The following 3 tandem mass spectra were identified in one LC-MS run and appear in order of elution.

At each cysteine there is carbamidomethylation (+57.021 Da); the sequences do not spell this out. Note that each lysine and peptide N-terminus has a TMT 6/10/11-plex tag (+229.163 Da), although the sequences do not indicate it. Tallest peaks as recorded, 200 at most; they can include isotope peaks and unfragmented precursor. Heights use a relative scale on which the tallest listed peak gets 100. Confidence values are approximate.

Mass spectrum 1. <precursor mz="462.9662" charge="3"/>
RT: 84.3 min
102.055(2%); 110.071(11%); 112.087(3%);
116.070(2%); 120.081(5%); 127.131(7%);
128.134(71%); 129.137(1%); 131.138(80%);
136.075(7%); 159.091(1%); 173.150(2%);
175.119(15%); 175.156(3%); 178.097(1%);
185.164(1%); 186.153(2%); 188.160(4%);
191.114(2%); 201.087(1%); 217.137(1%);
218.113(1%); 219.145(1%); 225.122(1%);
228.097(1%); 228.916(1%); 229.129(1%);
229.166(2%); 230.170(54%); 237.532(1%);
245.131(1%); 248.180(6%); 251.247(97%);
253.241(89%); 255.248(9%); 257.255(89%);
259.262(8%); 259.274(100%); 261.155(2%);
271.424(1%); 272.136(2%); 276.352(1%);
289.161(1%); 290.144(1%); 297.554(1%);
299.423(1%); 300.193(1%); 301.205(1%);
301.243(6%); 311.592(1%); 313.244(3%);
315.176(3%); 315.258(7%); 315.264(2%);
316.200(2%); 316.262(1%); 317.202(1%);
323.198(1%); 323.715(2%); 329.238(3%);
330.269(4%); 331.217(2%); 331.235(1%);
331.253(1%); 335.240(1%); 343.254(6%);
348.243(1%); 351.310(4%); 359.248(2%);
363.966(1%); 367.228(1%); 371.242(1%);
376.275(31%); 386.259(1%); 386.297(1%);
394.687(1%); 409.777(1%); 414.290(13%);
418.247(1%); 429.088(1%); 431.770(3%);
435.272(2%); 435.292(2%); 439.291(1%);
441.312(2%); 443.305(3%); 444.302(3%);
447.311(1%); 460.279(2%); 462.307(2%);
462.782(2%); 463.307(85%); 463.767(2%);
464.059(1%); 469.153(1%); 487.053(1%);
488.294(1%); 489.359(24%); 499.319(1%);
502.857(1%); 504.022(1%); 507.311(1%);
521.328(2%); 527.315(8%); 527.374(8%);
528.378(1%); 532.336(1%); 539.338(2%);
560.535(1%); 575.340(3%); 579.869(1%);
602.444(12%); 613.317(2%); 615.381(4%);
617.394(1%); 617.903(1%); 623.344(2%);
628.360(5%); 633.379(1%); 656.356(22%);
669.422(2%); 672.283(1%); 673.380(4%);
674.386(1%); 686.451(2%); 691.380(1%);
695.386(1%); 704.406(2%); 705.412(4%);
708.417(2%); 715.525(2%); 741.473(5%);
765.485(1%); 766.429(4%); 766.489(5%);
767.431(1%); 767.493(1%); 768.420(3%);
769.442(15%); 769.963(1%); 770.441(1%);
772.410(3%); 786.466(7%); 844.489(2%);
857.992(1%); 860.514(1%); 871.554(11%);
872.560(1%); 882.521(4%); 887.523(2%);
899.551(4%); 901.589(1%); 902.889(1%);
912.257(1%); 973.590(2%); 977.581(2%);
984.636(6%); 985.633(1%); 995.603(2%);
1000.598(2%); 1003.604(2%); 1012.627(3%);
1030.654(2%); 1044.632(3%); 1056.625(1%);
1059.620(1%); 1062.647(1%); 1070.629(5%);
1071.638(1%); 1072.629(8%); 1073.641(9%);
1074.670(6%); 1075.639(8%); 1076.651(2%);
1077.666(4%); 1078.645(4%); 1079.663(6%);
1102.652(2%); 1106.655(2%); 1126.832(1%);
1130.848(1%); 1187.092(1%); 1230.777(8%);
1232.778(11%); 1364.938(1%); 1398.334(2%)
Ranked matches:
#1 LAIVDKNR, probability 90%
Precursor mass error: +0.5 ppm
Labelled peaks: reporter ion = 131.138, reporter ion = 128.134, cleaved tag = 230.170, y1 = 175.119, b2 = 414.290, b3 = 527.374, a1 = 315.258, reporter ion = 127.131, b1 = 343.254, b5 = 741.473, y7 = 1044.632, R-NH3 immonium = 112.087, y3(2+) = 323.715, y6 = 973.590, y2-NH3 = 272.136, reporter ion = 129.137, y5 = 860.514, y2 = 289.161, a2 = 386.297, b3 13C = 528.378, a1 13C = 316.262

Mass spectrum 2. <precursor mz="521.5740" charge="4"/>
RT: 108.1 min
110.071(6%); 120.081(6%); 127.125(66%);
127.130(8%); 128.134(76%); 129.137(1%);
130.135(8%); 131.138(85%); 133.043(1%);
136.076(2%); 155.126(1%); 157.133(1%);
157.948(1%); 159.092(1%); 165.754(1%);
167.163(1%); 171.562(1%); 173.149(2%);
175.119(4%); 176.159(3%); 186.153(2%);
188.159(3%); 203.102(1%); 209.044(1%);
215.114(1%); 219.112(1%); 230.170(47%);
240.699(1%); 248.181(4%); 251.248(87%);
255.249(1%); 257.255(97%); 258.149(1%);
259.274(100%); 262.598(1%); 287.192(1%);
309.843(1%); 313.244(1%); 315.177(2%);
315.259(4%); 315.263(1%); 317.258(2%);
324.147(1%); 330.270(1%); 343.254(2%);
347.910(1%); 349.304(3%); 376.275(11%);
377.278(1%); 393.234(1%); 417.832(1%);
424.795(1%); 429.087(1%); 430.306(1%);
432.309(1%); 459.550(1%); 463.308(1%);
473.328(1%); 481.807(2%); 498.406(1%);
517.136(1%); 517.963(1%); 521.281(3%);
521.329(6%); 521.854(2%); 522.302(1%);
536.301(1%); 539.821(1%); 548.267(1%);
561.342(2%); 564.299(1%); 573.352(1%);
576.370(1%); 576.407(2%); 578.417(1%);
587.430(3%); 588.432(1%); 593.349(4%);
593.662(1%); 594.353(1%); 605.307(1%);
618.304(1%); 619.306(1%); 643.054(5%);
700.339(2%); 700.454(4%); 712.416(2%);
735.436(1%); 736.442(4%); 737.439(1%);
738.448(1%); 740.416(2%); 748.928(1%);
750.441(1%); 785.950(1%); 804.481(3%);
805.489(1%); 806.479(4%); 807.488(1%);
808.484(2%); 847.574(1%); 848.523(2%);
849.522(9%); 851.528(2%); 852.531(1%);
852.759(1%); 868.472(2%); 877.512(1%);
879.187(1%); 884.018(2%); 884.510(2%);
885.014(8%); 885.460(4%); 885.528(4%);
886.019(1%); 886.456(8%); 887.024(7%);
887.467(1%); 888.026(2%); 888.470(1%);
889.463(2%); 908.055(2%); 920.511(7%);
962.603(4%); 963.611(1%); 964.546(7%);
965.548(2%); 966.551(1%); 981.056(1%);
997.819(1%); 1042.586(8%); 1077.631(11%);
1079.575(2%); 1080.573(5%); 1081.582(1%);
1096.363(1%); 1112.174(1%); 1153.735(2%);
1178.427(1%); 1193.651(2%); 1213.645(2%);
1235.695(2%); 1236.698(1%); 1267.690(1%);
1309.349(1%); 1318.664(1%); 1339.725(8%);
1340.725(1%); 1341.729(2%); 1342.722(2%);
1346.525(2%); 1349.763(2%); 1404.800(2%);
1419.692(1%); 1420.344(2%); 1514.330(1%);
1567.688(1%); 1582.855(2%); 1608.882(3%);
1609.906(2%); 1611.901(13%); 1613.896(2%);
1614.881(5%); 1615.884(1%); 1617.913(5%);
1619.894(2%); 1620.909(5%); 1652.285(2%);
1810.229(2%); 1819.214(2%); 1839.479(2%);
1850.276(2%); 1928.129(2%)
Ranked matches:
#1 KFIDDLCKK, probability 90%
Precursor mass error: -0.7 ppm
Labelled peaks: reporter ion = 131.138, reporter ion = 128.134, reporter ion = 127.125, cleaved tag = 230.170, y1 = 376.275, b5 = 1077.631, reporter ion = 130.135, reporter ion = 127.130, F immonium = 120.081, b4 = 962.603, b1 = 587.430, b4(2+) = 481.807, y8-NH3(2+) = 740.416, y7 = 1349.763, y5(2+) = 561.342, y8(2+) = 748.928, b3 = 847.574, reporter ion = 129.137, C(cam) immonium = 133.043, b1 13C = 588.432, y1 13C = 377.278, b4 13C = 963.611

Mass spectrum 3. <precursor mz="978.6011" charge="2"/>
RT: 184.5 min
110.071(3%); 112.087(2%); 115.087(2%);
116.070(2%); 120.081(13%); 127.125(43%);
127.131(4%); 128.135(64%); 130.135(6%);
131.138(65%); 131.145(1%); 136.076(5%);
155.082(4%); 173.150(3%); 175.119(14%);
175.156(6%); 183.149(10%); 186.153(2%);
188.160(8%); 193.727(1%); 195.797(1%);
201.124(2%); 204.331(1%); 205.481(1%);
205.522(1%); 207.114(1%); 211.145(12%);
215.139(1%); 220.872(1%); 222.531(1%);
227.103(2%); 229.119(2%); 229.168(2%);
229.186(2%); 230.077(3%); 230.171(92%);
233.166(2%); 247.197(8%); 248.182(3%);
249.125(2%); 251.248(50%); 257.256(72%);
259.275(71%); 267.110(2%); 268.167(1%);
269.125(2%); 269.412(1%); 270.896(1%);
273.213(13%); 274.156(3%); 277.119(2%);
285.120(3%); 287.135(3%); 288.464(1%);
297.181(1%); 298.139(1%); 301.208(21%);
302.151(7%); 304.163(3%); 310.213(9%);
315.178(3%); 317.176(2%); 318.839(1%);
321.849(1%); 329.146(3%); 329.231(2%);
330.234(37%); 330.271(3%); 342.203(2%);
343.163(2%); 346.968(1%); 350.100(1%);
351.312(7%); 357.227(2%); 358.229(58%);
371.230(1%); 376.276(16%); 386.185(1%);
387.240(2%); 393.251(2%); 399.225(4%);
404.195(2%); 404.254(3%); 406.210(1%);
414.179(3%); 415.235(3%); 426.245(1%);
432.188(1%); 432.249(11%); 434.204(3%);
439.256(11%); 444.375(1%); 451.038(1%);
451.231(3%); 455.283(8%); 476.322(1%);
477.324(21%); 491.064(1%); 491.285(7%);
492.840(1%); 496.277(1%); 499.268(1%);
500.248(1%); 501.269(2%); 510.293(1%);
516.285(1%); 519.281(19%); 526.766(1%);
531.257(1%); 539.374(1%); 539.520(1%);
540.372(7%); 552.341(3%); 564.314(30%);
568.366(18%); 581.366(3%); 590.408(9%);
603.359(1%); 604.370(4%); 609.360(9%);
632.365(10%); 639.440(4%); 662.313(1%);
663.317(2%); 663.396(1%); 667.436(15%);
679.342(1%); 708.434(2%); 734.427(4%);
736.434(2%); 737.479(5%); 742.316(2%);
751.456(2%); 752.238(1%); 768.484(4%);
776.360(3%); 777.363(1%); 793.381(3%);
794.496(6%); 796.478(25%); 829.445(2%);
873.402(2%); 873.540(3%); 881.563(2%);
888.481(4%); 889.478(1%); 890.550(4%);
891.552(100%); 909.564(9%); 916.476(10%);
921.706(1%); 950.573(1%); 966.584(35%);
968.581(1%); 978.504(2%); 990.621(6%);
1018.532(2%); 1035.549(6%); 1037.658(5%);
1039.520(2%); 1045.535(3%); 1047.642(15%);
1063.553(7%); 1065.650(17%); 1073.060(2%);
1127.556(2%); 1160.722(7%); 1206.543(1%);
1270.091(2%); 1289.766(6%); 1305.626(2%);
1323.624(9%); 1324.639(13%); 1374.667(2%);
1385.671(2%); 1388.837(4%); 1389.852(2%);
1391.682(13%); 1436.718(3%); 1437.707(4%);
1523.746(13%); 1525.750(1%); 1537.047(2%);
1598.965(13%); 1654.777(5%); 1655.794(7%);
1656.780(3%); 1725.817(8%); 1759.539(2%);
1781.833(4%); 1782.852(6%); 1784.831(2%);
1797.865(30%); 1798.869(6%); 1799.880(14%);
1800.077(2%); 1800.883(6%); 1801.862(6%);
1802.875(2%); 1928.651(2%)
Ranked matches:
#1 QPIVELGVPGFITK, probability 99%
Precursor mass error: +0.8 ppm
Labelled peaks: y6 = 891.552, cleaved tag = 230.171, reporter ion = 131.138, reporter ion = 128.135, b1 = 358.229, reporter ion = 127.125, a1 = 330.234, b7 = 966.584, b5 = 796.478, y2 = 477.324, b3 = 568.366, b8 = 1065.650, y1 = 376.276, b4 = 667.436, y8 = 1047.642, y13 = 1598.965, F immonium = 120.081, internal-PIVE = 439.256, b6 = 909.564, internal-PIV = 310.213, y3 = 590.408, internal-PIVELG = 609.360, b2 = 455.283, a3 = 540.372, internal-PGF = 302.151, y9 = 1160.722, y10 = 1289.766, y7 = 990.621, y5 = 794.496, reporter ion = 130.135, y4 = 737.479, a8 = 1037.658, a5 = 768.484, y11 = 1388.837, reporter ion = 127.131, a4 = 639.440, internal-VELG = 399.225, y6-H2O = 873.540, internal-PGFI = 415.235, internal-PIVEL = 552.341, a6 = 881.563, internal-IVE = 342.203, y11 13C = 1389.852, reporter ion = 131.145, internal-PGFIT = 516.285

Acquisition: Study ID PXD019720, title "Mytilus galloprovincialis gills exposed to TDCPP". This one is from Mytilus galloprovincialis. Sample details: run type: fraction series; material: gills; mixed conditions: control, solvent control (acetone) and TDCPP 10 µg/L at 7 and 28 days; extract: high pH reversed-phase peptide fraction; fraction: fraction 7. Proteins were cut into peptides with trypsin. Instrument for these spectra: LTQ Orbitrap Elite.